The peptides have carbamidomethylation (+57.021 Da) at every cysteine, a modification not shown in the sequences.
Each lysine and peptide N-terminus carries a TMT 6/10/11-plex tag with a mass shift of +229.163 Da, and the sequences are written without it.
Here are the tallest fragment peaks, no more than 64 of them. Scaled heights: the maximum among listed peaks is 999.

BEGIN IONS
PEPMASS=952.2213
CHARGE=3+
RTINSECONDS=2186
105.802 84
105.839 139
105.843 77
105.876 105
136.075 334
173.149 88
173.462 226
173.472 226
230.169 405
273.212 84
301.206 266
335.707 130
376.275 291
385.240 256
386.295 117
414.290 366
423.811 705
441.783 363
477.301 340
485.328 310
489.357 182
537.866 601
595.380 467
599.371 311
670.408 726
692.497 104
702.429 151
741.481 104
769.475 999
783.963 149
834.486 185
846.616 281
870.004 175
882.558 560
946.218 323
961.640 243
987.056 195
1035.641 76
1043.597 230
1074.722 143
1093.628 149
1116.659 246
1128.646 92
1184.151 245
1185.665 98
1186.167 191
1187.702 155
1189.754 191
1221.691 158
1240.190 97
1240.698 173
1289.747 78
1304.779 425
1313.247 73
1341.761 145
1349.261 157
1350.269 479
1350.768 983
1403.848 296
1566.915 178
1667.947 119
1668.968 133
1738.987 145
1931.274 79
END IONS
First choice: ALANAVLAYATYVDDLDKLK
Probability correct: 0.99
Could also be: none close
Modified residues: only the fixed ones
Molecular formula: C123[13C]12H219N26[15N]3O37
Theoretical neutral mass: 2853.6460 Da
Error: -1.4 ppm
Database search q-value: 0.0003
Precursor neutral mass: 2853.642 Da
Order not fixed by the main ion series: A8-Y9
Peak labels:
- 136.075: Imm-Y
- 230.169: cleaved tag
- 273.212: a1+
- 301.206: b1+
- 376.275: y1+
- 386.295: a2+
- 414.290: b2+
- 423.811: y3++
- 485.328: b3+
- 489.357: y2+
- 537.866: y5++
- 595.380: y6++
- 599.371: b4+
- 670.408: b5+
- 702.429: y8++
- 741.481: a6+
- 769.475: b6+
- 783.963: y9++
- 834.486: y10++
- 846.616: y3+
- 870.004: y11++
- 882.558: b7+
- 946.218: parent-H2O+++
- 961.640: y4+
- 987.056: y13++
- 1043.597: y14++
- 1074.722: y5+
- 1116.659: b9+
- 1128.646: y16++
- 1185.665: y17++
- 1186.167: y17++ M+1
- 1187.702: b10+
- 1189.754: y6+
- 1240.190: b19++
- 1240.698: b19++ M+1
- 1304.779: y7+
- 1403.848: y8+
- 1566.915: y9+
- 1667.947: y10+
- 1738.987: y11+

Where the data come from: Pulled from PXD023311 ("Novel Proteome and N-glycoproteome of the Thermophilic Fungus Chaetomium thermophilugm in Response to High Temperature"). The sample originates from Thermochaetoides thermophila. For digestion, trypsin was used. How were the spectra acquired? On Q Exactive Plus, using HCD.